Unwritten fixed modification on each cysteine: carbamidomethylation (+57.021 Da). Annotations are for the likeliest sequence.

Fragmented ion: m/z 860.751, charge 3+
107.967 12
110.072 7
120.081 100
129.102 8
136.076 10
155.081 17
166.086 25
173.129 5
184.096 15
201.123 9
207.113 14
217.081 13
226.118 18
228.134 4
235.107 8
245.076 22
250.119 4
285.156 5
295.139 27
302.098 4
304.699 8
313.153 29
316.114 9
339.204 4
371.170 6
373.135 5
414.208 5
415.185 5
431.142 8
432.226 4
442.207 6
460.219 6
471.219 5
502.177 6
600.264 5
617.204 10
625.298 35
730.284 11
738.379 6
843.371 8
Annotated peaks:
  120.081 immonium F
  625.298 y_6
  313.153 y_2
  166.086 y_1
  245.076 b_2
  226.118 int(PGA)
  155.081 int(PG)
  207.113 int(SF-CO)
  217.081 a_2
  730.284 b_7
  617.204 b_6
  316.114 b_3
  201.123 int(TV)
  843.371 b_8
  431.142 b_4
  235.107 int(SF)
  738.379 y_7
  502.177 b_5
  460.219 int(PGASF)
  471.219 y_4
  415.185 int(GK[+100.0160]E)
  173.129 int(TV-CO)
  373.135 int(ADAD)
  339.204 int(LPGA)
  302.098 int(DAD)
  228.134 int(IN)
Sequence: DEADADLINAGK[+100.0160]ETVTVLPGASFF 0.90
Theoretical neutral mass: 2579.2279 Da | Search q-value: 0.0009 | Protein: Succinyl-CoA:3-ketoacid coenzyme A transferase 1, mitochondrial (Oxct1, Q9D0K2) | Position in protein: 357-380 | Cleavage: one end was not made by the enzyme | Order not fixed by the main ion series: D1-E2, N9-V17, P19-G20, A21-S22

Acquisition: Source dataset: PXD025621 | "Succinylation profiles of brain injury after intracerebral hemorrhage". The analysed material came from Mus musculus. The study asks how lysine succinylation of brain proteins changes after intracerebral hemorrhage in mice. Hemorrhage was induced by collagenase injection into the left striatum, with saline-injected sham controls. Brain tissue was taken 3 days later for label-free quantitative succinylproteomics, with three biological replicates per group. The sample: strain: C57BL/6; material: brain tissue; treatment: sham (saline injection); time: 3 days after surgery; extract: succinyllysine-enriched peptides. Peptides were generated by digestion with trypsin. Fragmentation by HCD; spectra measured on Q Exactive HF.